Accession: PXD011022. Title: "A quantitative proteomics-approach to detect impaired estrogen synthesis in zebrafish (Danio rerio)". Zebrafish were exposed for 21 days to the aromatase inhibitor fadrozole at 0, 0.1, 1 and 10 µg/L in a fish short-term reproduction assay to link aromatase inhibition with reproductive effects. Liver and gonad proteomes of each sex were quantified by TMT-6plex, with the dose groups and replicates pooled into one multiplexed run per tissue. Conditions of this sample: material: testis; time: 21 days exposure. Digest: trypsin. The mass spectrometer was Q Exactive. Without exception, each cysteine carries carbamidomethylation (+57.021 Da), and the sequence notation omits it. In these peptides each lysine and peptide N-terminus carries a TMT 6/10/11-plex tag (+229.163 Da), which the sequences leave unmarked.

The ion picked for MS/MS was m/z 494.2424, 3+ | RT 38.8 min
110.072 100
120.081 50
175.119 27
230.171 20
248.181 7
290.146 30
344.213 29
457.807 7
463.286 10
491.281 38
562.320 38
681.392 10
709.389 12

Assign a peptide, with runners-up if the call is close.
NFAFVHMDDR (confidence 99%)

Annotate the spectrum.
- immonium H, 110.072
- immonium F, 120.081
- y1, 175.119
- whole tag, 230.171
- y2, 290.146
- b1, 344.213
- a2, 463.286
- b2, 491.281
- b3, 562.320
- a4, 681.392
- b4, 709.389